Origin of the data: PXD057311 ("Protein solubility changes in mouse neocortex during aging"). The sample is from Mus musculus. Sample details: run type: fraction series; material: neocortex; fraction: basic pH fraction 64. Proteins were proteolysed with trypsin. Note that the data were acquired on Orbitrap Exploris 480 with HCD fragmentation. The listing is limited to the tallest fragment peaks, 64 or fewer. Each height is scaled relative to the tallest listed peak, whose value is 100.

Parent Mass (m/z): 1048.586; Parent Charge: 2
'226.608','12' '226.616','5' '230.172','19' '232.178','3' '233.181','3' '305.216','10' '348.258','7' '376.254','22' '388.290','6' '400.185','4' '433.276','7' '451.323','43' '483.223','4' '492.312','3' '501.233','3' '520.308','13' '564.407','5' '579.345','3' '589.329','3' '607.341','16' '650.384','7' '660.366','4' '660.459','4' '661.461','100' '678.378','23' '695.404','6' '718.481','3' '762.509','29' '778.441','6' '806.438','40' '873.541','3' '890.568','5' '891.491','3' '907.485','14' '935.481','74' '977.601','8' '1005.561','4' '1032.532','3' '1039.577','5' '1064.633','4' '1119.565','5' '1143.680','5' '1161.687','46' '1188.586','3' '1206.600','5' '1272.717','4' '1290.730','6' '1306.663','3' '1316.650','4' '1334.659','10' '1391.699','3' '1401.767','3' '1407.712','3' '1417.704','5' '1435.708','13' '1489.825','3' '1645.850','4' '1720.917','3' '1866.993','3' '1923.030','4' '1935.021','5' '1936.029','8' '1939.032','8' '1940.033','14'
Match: [TMTpro]-AGSSAQEPSSQTPLK[TMTpro]
Chance of being right: 99%
PTMs: a TMTpro tag on the N-terminus and a TMTpro tag on K15
Molecular formula: C77[13C]14H152N20[15N]4O31
Calculated mass: 2095.1406 Da
Organism: Mus musculus
Neutral mass: 2095.157 Da
Order not shown by the fragments: none
Peak identities: 305.216 -> cleaved tag, 348.258 -> a1, 376.254 -> b1, 400.185 -> int(PSSQ), 433.276 -> b2, 451.323 -> y1, 492.312 -> a3, 501.233 -> int(PSSQT), 520.308 -> b3, 564.407 -> y2, 579.345 -> a4, 589.329 -> b4-H2O, 607.341 -> b4, 650.384 -> a5, 660.366 -> b5-H2O, 661.461 -> y3, 678.378 -> b5, 762.509 -> y4, 778.441 -> a6, 806.438 -> b6, 873.541 -> y5-NH3, 890.568 -> y5, 907.485 -> a7, 935.481 -> b7, 977.601 -> y6, 1032.532 -> b8, 1039.577 -> precursor-H2O++, 1064.633 -> y7, 1119.565 -> b9, 1143.680 -> y8-H2O, 1161.687 -> y8, 1188.586 -> b10-H2O, 1206.600 -> b10, 1272.717 -> y9-H2O, 1290.730 -> y9, 1306.663 -> a11, 1316.650 -> b11-H2O, 1334.659 -> b11, 1401.767 -> y10-NH3, 1407.712 -> a12, 1417.704 -> b12-H2O, 1435.708 -> b12, 1489.825 -> y11, 1645.850 -> b14, 1720.917 -> y14